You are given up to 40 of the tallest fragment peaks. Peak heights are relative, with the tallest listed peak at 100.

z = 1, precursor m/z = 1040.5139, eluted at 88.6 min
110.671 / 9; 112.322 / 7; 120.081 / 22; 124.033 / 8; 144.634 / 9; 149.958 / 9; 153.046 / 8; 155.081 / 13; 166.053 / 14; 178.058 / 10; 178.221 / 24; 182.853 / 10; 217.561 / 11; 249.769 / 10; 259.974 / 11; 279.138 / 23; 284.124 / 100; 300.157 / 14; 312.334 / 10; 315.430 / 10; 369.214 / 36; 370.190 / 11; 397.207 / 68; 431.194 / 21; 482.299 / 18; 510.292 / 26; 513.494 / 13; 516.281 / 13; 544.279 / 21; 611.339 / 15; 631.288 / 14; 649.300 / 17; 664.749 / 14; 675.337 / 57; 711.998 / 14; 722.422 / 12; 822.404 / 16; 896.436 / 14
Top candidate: FAFPGEILM[Oxidation]
Est. probability: 0.99
PTMs: oxidation on M9; Formula: C50H73N9O13S; Calculated monoisotopic mass: 1039.5049 Da; Bond coverage: 5 of 8; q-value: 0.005; Protein match: Excitatory amino acid transporter 3 (SLC1A1, P43005); Protein positions: 52-60; Measured neutral mass: 1039.507 Da; Stretches of unproven order: F1-A2, P4-E6
Peak labels: 166.053 [y1+] | 279.138 [y2+] | 675.337 [y6+] | 822.404 [y7+] | 649.300 [b6+] | 611.339 [y6-CH4SO+] | 631.288 [b6-H2O+] | 284.124 [PGE internal] | 300.157 [GEI internal] | 397.207 [PGEI internal] | 431.194 [FPGE internal] | 510.292 [PGEIL internal] | 120.081 [imm(F)]

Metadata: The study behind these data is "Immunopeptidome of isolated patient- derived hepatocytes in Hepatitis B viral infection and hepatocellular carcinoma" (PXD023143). The sample under study is from Homo sapiens. Experimental condition: extract: HLA-I bound peptides (immunoprecipitation). These are peptides measured without any protease digest. Which instrument and fragmentation? Orbitrap Fusion Lumos and HCD.